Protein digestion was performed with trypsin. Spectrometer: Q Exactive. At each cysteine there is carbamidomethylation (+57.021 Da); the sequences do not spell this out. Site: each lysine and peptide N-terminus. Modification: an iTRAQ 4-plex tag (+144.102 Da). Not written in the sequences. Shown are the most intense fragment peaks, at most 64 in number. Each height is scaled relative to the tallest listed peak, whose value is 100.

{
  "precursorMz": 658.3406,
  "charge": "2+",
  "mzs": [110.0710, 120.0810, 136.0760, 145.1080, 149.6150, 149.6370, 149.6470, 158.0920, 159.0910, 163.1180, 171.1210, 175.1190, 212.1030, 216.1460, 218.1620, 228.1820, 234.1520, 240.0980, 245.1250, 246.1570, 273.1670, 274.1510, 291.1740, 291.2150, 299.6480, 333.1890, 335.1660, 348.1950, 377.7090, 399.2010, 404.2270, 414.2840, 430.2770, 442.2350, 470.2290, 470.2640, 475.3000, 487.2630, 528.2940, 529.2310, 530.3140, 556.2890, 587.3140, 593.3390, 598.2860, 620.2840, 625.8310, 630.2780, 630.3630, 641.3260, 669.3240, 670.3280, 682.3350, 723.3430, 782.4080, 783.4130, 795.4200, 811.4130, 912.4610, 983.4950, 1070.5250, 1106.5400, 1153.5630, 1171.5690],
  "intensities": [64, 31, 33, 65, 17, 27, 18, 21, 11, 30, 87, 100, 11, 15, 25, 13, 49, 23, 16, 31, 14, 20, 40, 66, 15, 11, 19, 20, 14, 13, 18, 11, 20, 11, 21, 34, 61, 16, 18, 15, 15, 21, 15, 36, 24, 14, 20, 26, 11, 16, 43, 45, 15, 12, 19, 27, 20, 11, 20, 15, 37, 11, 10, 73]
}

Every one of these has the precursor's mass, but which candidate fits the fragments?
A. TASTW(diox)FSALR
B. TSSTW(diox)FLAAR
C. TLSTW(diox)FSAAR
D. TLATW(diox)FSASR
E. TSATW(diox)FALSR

TSATW(diox)FALSR (E). How many b and y ions match? 8 for A, 7 for B, 5 for C, 6 for D and 10 for E.

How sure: very likely, 90%
Ions assigned:
175.1190 → y1
145.1080 → whole tag
1070.5250 → y9
593.3390 → y5
246.1570 → b1
120.0810 → Imm-F
218.1620 → a1
158.0920 → y1-NH3
912.4610 → y7
404.2270 → b3
487.2630 → b4-H2O
245.1250 → y2-NH3
983.4950 → y8
723.3430 → b5
811.4130 → y6
159.0910 → Imm-W
333.1890 → b2